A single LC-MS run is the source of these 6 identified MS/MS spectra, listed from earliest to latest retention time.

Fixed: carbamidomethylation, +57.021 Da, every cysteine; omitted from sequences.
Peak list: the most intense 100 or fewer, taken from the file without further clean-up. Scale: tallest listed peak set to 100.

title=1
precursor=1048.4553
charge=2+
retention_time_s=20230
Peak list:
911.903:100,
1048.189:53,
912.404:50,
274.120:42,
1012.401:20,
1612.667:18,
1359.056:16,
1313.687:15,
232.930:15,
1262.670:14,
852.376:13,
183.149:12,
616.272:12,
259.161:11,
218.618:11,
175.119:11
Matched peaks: y16++ = 911.903, y16++ M+1 = 912.404, b2 = 274.120, y8 = 1012.401, y14 = 1612.667, y7 = 852.376, y1 = 175.119
Candidate peptides: {"ICPLGEGDELCGQEESFR": "strong"}
Calculated monoisotopic mass: 2094.8987 Da; Matched intensity: 61%

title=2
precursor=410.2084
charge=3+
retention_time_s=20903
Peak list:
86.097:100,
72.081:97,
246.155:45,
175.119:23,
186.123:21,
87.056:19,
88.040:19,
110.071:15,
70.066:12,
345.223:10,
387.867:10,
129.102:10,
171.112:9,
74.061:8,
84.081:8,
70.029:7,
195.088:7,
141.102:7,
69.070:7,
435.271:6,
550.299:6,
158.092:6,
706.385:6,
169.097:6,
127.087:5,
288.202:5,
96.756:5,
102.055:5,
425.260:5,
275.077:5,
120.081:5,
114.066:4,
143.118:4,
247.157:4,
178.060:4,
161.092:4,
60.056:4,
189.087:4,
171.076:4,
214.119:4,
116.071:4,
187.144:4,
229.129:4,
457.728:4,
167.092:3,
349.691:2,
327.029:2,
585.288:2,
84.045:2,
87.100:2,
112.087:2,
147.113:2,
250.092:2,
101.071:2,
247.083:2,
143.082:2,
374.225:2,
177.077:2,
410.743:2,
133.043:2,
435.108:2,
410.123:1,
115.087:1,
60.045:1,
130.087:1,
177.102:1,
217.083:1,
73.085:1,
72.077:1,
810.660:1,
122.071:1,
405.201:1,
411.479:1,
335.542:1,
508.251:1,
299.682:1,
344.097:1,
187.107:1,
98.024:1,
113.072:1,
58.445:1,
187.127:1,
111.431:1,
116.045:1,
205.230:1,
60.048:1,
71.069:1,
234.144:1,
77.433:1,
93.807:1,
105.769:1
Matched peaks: imm(L/I) = 86.097, imm(V) = 72.081, y1 = 175.119, a2 = 186.123, a1 = 87.056, imm(H) = 110.071, imm(T) = 74.061, y1-NH3 = 158.092, y2 = 288.202, imm(E) = 102.055, y3 = 425.260, internal TS-CO = 161.092, internal TS = 189.087, internal TS-H2O = 171.076, b2 = 214.119, y7++ = 457.728, y5++ = 349.691, y4 = 585.288, imm(E-H2O) = 84.045, imm(L/I) M+1 = 87.100, imm(R-NH3) = 112.087, imm(C(cam)) = 133.043, imm(S) = 60.045, internal SE = 217.083, imm(V) M+1 = 73.085, y8++ = 508.251, a2 M+1 = 187.127
Candidate peptides: {"NVTSELCHIR": "very strong"}
Calculated monoisotopic mass: 1227.6030 Da; Matched intensity: 56%

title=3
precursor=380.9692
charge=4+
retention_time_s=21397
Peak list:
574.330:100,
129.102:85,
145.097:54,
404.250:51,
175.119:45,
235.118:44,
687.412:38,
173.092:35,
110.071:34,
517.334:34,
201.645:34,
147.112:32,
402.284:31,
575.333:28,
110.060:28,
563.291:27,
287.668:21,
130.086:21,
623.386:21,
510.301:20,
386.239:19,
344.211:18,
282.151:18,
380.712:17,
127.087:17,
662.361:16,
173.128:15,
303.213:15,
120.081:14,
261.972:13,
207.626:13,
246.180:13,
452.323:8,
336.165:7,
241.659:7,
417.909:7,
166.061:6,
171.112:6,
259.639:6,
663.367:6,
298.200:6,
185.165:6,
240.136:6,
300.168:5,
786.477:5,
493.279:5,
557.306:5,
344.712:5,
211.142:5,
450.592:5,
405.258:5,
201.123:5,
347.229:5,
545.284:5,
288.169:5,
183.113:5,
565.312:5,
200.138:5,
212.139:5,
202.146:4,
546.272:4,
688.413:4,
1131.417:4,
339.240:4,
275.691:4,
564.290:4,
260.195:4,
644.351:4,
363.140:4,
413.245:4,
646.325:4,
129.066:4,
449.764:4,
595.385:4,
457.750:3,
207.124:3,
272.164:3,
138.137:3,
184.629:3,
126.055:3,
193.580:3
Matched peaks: y5 = 574.330, a2 = 145.097, y1 = 175.119, y6 = 687.412, b2 = 173.092, imm(H) = 110.071, y3++ = 201.645, y3 = 402.284, y5 M+1 = 575.333, internal PHTVQ = 563.291, y5++ = 287.668, y6++ = 344.211, internal PHTVQV = 662.361, y2 = 303.213, internal TPH = 336.165, y11+++ = 417.909, internal PHTVQV M+1 = 663.367, y7 = 786.477, y5-NH3 = 557.306, y6++ M+1 = 344.712, y5++ M+1 = 288.169, y3++ M+1 = 202.146, y6 M+1 = 688.413, internal PHTVQ M+1 = 564.290
Candidate peptides: {"ATPHTVQVIGDVKR": "very strong"}
Calculated monoisotopic mass: 1519.8471 Da; Matched intensity: 46%

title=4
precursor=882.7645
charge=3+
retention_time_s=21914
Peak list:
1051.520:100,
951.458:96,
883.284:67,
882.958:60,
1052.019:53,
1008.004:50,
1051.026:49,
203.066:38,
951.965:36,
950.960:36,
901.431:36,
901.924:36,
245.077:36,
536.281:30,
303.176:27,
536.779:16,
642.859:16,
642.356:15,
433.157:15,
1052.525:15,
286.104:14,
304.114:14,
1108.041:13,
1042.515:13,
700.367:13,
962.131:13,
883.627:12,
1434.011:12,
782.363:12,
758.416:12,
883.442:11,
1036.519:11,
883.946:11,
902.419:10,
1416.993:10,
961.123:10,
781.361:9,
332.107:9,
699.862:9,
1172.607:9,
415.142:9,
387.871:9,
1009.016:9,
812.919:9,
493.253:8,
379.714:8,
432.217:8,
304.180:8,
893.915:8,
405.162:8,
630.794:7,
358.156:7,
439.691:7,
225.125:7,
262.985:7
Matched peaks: y18++ M+1 = 1051.520, y18++ M+2 = 1052.019, y18++ = 1051.026, y16++ = 950.960, y15++ = 901.431, y9++ = 536.281, y9++ M+1 = 536.779, y11++ M+1 = 642.859, y11++ = 642.356, b4 = 433.157, y18++ M+3 = 1052.525, b3-H2O = 286.104, b3 = 304.114, y18-NH3++ = 1042.515, y12++ M+1 = 700.367, y6 = 758.416, internal SDE = 332.107, y12++ = 699.862, b4-H2O = 415.142, y6++ = 379.714, a4 = 405.162
Candidate peptides: {"TSDELSIVCQDDIVPTDVQAERR": "strong"}
Calculated monoisotopic mass: 2645.2603 Da; Matched intensity: 42%

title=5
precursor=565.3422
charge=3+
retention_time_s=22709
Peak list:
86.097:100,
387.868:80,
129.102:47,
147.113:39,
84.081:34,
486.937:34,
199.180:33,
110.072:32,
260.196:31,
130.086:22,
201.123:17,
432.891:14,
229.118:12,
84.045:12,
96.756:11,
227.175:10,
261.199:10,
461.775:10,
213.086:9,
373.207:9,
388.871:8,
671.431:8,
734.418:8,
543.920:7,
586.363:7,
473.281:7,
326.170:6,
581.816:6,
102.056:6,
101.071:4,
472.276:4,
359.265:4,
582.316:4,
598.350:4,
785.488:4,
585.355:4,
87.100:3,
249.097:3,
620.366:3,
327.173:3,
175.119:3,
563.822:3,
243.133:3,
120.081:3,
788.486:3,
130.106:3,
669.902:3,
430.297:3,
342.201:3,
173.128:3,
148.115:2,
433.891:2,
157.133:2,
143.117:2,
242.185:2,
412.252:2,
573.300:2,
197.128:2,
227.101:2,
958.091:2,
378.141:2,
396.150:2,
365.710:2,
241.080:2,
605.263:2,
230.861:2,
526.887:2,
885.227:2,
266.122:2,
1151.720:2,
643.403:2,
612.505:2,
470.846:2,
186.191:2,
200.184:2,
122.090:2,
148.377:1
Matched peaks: imm(L/I) = 86.097, y1-H2O = 129.102, y1 = 147.113, imm(K-NH3) = 84.081, a2 = 199.180, y1-NH3 = 130.086, imm(E-H2O) = 84.045, b2 = 227.175, y3 = 373.207, y13++ = 734.418, imm(E) = 102.056, y5 = 598.350, imm(L/I) M+1 = 87.100, y11++ = 620.366, y1-H2O M+1 = 130.106, y12++ = 669.902, internal LEV = 342.201, y1 M+1 = 148.115, a2 M+1 = 200.184
Candidate peptides: {"LLEVIASEKLPKPEK": "strong"}
Calculated monoisotopic mass: 1693.0026 Da; Matched intensity: 45%

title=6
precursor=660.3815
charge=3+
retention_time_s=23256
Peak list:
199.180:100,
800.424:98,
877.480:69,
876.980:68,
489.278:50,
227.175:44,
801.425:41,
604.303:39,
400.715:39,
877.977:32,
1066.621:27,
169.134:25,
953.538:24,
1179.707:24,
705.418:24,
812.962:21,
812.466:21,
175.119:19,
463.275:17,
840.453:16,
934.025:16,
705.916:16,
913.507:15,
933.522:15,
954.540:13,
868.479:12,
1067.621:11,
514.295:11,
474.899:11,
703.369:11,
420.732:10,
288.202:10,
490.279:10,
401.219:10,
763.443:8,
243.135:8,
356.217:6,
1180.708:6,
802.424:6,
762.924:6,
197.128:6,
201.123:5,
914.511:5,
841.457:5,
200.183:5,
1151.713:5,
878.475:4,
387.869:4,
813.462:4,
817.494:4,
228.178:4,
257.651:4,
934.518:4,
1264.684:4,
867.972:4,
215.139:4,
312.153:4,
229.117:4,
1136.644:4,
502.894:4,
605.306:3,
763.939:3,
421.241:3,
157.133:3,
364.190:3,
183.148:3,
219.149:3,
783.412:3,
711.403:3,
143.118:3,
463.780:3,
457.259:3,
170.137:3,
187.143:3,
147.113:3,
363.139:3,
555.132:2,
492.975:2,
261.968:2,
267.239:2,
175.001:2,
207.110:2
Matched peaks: a2 = 199.180, y7 = 800.424, y15++ M+1 = 877.480, y15++ = 876.980, y4 = 489.278, b2 = 227.175, y7 M+1 = 801.425, y5 = 604.303, y7++ = 400.715, y15++ M+2 = 877.977, b9 = 1066.621, internal PV-CO = 169.134, b8 = 953.538, b10 = 1179.707, y12++ = 705.418, y14++ M+1 = 812.962, y14++ = 812.466, y1 = 175.119, b7 = 840.453, y16++ M+1 = 934.025, y12++ M+1 = 705.916, y8 = 913.507, y16++ = 933.522, b8 M+1 = 954.540, b9 M+1 = 1067.621, y6 = 703.369, b7++ = 420.732, y4 M+1 = 490.279, y7++ M+1 = 401.219, internal LE = 243.135, b3 = 356.217, b10 M+1 = 1180.708, y7 M+2 = 802.424, y13++ = 762.924, internal PV = 197.128, internal EV-CO = 201.123, y8 M+1 = 914.511, b7 M+1 = 841.457, a2 M+1 = 200.183, a10 = 1151.713, y15++ M+3 = 878.475, y14++ M+2 = 813.462, b2 M+1 = 228.178, y15-H2O++ = 867.972, internal LE-CO = 215.139, internal PVD = 312.153, internal EV = 229.117, y5 M+1 = 605.306, y8++ = 457.259, internal PV-CO M+1 = 170.137
Candidate peptides: {"LLEVDNRLILPVDTNVR": "very strong"}
Calculated monoisotopic mass: 1978.1211 Da; Matched intensity: 87%

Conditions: Species: Trichoplax sp. H2. Recorded for this sample: material: whole animals. Digestion: trypsin. Spectra were acquired by HCD fragmentation; the instrument was Q Exactive.